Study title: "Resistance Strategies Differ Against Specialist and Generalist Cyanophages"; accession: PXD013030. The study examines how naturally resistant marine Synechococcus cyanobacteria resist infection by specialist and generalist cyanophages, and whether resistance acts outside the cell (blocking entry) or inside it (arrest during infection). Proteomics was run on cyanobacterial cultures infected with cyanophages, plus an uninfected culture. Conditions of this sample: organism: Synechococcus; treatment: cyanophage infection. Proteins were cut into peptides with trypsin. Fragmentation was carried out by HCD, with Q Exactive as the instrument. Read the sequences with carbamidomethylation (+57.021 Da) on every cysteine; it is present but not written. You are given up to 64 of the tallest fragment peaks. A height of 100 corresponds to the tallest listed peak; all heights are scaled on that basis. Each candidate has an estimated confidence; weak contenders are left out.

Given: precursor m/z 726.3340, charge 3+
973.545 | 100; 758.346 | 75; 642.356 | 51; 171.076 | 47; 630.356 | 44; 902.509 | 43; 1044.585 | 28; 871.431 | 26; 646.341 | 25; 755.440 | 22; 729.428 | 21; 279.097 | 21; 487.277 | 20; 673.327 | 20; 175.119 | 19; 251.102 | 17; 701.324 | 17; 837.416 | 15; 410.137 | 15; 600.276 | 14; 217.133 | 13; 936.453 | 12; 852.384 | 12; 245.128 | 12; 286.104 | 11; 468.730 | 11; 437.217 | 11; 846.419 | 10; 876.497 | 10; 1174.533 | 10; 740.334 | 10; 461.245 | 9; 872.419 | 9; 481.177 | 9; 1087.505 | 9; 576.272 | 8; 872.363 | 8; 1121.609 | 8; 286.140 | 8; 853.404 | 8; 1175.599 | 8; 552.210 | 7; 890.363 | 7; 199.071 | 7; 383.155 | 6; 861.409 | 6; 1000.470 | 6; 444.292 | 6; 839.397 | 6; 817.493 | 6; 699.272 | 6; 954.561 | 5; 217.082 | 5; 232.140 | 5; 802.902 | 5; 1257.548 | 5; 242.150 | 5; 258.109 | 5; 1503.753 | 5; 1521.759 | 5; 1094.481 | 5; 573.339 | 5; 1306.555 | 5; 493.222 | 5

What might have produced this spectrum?
AGISAGDCASLSSEIGTYFDR (prob. 0.99)

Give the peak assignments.
y1 at 175.119, y3 at 437.217, y4 at 600.276, y5 at 701.324, y6 at 758.346, y7 at 871.431, y8 at 1000.470, y9 at 1087.505, y10 at 1174.533, b3 at 242.150, b10 at 890.363, b14 at 1306.555, y6-H2O at 740.334, b10-H2O at 872.363

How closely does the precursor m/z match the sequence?
A theoretical m/z of 726.3320 puts the error at +2.7 ppm.

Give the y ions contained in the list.
y1, y3, y4, y5, y6, y7, y8, y9 and y10.

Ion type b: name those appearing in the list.
b3, b10 and b14.